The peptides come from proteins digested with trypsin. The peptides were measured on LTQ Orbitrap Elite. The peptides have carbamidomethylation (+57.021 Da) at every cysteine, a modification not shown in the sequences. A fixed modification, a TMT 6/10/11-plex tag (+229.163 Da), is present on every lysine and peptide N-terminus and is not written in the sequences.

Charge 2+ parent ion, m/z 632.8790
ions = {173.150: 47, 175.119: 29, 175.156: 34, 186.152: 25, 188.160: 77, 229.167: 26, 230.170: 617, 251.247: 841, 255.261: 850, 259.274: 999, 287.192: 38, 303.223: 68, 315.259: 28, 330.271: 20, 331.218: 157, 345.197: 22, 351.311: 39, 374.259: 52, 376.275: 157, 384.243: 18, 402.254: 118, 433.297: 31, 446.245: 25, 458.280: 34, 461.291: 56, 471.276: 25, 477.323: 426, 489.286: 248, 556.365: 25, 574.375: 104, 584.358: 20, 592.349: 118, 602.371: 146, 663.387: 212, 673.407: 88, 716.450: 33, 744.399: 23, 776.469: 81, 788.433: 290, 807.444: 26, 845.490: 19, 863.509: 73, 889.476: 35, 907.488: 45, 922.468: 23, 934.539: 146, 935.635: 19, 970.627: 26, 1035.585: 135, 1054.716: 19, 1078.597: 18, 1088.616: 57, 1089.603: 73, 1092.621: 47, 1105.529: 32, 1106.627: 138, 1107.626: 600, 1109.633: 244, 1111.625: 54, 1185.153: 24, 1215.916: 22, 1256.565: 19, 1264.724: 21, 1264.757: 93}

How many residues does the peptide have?
Residues: 8.

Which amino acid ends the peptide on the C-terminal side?
K, lysine.

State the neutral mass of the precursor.
1263.743 Da, from (m/z − 1.00728) × 2.

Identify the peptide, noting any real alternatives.
1. TASIADTK [99%]

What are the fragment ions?
y1+ 376.28
y2+ 477.32
y3+ 592.35
y4+ 663.39
y5+ 776.47
y6+ 863.51
y7+ 934.54
b1+ 331.22
b2+ 402.25
b3+ 489.29
b4+ 602.37
b5+ 673.41
b6+ 788.43
b7+ 889.48
y6-H2O+ 845.49
b2-H2O+ 384.24
b3-H2O+ 471.28
b4-H2O+ 584.36
a1+ 303.22
a2+ 374.26
a3+ 461.29
a4+ 574.38
precursor+ 1264.76
whole tag 230.17

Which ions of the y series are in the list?
y1, y2, y3, y4, y5, y6 and y7.